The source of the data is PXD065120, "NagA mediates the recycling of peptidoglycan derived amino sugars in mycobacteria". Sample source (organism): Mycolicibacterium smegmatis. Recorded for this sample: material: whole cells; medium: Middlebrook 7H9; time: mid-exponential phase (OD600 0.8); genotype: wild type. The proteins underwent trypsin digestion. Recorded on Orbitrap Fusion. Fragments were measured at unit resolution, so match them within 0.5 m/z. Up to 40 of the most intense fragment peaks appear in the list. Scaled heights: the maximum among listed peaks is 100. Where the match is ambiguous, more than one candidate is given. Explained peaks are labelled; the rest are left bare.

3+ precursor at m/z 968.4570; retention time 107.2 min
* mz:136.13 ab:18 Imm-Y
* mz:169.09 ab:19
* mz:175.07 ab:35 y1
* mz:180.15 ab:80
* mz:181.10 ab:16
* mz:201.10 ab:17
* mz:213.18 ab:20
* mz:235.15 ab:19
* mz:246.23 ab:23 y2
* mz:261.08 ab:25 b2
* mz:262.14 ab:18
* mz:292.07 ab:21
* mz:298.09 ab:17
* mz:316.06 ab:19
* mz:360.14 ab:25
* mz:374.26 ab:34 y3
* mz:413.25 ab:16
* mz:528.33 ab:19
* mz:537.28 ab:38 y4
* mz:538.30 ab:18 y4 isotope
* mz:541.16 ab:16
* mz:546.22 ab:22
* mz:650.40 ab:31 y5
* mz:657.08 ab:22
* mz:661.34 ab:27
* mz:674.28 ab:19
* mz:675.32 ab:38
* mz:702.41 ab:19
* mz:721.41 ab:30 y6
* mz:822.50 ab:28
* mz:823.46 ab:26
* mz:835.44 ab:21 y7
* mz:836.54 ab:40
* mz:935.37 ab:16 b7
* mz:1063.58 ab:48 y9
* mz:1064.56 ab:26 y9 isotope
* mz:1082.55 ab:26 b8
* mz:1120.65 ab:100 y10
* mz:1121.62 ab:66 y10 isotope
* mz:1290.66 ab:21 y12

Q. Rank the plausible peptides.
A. {"LM(ox)PDFWEFPTVSM(ox)GLGPMNAIYQAR": "secure, 99%"}

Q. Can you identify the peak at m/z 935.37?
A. The m/z 935.37 peak is b7, meaning the first 7 residues (LMPDFWE), charge 1+.

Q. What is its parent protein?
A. Pyruvate dehydrogenase E1 component (aceE, A0R0B0), residues 212 to 236.